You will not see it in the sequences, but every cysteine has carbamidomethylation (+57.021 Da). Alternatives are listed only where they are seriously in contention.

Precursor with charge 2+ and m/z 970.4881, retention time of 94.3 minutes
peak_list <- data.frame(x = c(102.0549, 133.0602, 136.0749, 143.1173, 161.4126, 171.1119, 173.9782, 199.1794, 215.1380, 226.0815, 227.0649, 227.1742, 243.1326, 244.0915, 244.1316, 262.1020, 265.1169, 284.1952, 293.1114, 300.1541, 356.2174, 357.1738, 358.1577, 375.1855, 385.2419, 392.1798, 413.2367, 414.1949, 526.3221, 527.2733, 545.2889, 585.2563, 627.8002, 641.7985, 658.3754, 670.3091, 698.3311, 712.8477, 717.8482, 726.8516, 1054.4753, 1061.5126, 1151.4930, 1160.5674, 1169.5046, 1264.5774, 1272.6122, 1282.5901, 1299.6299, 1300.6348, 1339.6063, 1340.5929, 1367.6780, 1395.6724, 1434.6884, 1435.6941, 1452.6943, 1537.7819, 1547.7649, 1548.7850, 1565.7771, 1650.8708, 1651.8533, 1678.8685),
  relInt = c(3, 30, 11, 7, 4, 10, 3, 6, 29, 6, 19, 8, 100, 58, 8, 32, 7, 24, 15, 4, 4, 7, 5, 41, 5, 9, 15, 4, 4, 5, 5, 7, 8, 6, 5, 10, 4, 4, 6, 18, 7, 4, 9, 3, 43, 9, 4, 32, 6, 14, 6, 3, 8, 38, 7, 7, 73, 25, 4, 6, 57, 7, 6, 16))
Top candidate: EYVLYRDDDILGILEN
Certainty: very high, 99%
Molecular formula: C87H134N20O30
Calculated mass: 1938.9575 Da
Cleavages seen: 11 of 15
Protein: Protein groES (AXG93_3016s1000, A0A176WBN8)
Position in protein: 84-99
Taxon: Marchantia polymorpha
Neutral mass: 1938.962 Da
Order not fixed by the main ion series: E1-Y2, Y5-D8
Interpreted peaks: a1 102.05; y1 133.06; Imm-Y 136.07; int. LG-CO 143.12; int. LG 171.11; int. IL-CO 199.18; int. LE-CO 215.14; int. IL 227.17; int. LE 243.13; y2-H2O 244.09; y2 262.10; a2 265.12; int. ILG 284.20; b2 293.11; int. ILE 356.22; y3-H2O 357.17; y3-NH3 358.16; y3 375.19; b3 392.18; int. GILE 413.24; y5 545.29; b9++ 585.26; b10++ 641.80; y6 658.38; b12-H2O++ 717.85; b12++ 726.85; b8 1054.48; b9-H2O 1151.49; b9 1169.50; b10-H2O 1264.58; b10 1282.59; a11 1367.68; b11 1395.67; b12-H2O 1434.69; y12 1435.69; b12 1452.69; a13 1537.78; b13-H2O 1547.76; y13 1548.79; b13 1565.78; a14 1650.87; b14 1678.87

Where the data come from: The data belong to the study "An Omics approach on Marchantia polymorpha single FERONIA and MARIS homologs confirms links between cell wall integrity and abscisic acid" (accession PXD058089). This one is from Marchantia polymorpha. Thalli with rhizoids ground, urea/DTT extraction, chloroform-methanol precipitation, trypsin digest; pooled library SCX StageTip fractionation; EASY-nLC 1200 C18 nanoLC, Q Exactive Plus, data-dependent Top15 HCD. Sample conditions: run type: fraction series; material: thallus with rhizoids; pooled conditions: Tak-1, Tak-2, Mpfer-1, Mpmri-1; extract: strong cation exchange fractionation; fraction: SCX fraction 6. Proteins were subjected to digestion with trypsin. Spectra from Q Exactive Plus, fragmentation method HCD.